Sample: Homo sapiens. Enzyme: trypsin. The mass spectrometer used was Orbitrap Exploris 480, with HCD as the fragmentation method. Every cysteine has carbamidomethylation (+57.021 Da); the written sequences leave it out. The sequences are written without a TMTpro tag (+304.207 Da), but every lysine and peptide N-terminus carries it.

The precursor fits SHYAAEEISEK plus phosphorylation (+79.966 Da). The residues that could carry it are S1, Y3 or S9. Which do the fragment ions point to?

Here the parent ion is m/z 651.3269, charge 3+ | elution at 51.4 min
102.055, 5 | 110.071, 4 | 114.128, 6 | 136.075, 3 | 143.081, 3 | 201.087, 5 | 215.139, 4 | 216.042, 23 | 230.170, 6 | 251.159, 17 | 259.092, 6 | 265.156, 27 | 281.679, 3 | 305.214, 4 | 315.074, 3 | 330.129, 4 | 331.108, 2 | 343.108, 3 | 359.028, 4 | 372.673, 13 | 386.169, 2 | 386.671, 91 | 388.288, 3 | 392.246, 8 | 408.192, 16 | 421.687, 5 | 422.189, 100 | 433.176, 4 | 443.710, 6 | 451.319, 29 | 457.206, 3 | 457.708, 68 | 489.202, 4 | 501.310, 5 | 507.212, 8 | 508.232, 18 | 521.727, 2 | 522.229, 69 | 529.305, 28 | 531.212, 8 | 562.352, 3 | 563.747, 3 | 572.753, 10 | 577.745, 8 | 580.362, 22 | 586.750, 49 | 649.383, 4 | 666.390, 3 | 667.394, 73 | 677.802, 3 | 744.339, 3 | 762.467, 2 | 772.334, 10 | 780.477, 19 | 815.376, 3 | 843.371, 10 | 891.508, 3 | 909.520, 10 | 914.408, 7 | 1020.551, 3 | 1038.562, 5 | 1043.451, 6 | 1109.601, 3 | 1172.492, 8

The site is Y3, that is, SHY(ph)AAEEISEK. Modification at Y3 explains b2^2+ at 265.156, b1 at 392.246 and b2 at 529.305; modification at S1 does not. A fit to b3^2+ at 386.671, b4^2+ at 422.189 and y3 at 667.394 is obtained with Y3 and not with S9.

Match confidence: 99%
Peak identities: b4^2+ (422.189) | b3^2+ (386.671) | y3 (667.394) | b6^2+ (522.229) | b5^2+ (457.708) | b7^2+ (586.750) | y1 (451.319) | b2 (529.305) | b2^2+ (265.156) | imm(Y(ph)) (216.042) | y2 (580.362) | y4 (780.477) | b3 (772.334) | y5 (909.520) | b4 (843.371) | b1 (392.246) | b7-H2O^2+ (577.745) | b7 (1172.492) | b5 (914.408) | b6 (1043.451) | int(EE) (259.092) | imm(E) (102.055) | a2 (501.310) | y6 (1038.562) | int(AE) (201.087) | y3-H2O (649.383) | tag ion (305.214) | int(AEE) (330.129) | imm(H) (110.071) | imm(Y) (136.075) | y5-H2O (891.508) | y7 (1109.601) | y2-H2O (562.352) | y2-H2O^2+ (281.679) | a4 (815.376) | b9-H2O^2+ (677.802) | a3 (744.339) | y6-H2O (1020.551) | int(AA) (143.081) | int(Y(ph)A) (315.074) | y4-H2O (762.467)